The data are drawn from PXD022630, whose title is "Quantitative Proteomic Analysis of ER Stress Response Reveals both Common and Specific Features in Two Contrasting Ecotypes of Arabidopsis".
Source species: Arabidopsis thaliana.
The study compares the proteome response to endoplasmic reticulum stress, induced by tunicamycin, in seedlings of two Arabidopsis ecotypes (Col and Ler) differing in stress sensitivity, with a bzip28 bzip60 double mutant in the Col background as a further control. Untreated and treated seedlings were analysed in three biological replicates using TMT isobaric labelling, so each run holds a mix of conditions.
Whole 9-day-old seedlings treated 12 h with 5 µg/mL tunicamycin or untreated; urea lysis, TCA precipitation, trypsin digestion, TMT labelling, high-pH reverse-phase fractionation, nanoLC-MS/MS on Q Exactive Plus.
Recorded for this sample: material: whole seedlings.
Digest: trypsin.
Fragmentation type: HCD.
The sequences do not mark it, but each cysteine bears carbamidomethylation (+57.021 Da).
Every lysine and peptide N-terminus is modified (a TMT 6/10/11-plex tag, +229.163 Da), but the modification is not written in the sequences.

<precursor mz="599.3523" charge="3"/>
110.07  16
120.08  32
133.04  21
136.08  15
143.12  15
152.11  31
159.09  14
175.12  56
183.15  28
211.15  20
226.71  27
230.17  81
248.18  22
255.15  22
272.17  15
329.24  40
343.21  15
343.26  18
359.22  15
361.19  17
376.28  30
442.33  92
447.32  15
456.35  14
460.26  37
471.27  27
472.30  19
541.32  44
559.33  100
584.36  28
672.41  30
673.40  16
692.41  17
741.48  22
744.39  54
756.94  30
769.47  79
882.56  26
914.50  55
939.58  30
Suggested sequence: EISPLLGLCIQAPR
How sure: 0.99
Runners-up: none close
Elemental formula: C77[13C]4H139N20[15N]O22S | Calculated monoisotopic mass: 1795.0229 Da | Error: +6.8 ppm | Share of listed intensity explained: 59% | Backbone bonds with an ion: 12 of 13 | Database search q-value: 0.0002 | Order not fixed by the main ion series: P4-L5
Marked peaks: 175.12 y1, 272.17 y2, 343.21 y3, 471.27 y4, 584.36 y5, 744.39 y6, 914.50 y8, 359.22 b1, 472.30 b2, 559.33 b3, 769.47 b5, 882.56 b6, 939.58 b7, 255.15 y2-17, 541.32 b3-18, 741.48 a5, 183.15 internal-PL-28, 211.15 internal-PL, 133.04 immonium C(cam), 230.17 whole tag